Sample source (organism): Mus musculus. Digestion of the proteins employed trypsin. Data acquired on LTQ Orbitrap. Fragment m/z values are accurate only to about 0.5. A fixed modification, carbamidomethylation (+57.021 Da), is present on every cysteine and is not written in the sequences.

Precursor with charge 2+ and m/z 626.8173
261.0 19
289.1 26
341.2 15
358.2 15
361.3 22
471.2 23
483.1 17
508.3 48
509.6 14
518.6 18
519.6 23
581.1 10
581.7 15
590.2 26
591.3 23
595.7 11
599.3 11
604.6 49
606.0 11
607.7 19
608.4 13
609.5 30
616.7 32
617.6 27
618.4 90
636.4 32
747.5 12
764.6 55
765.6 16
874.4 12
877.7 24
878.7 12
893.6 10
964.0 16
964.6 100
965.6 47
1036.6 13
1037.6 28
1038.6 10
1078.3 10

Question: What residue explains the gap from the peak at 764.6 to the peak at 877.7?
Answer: gap=113.1; residue=leucine or isoleucine (L/I); residue mass=113.1

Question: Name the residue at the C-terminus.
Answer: R (arginine).

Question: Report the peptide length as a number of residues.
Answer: It has 11 residues.

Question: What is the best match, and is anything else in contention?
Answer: GCGTLFKNAER (very high, 99%)

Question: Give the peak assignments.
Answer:
* 358.2 = b4-18
* 518.6 = y9^2+
* 636.4 = b6
* 747.5 = b7-17 or y6-17
* 764.6 = y6
* 765.6 = y6 iso1
* 877.7 = y7

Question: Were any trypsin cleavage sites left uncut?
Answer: The sequence shows 1: after K7.

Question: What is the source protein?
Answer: N-acetylglutamate synthase, mitochondrial (Nags, Q8R4H7), residues 359 to 369.

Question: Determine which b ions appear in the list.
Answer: b6.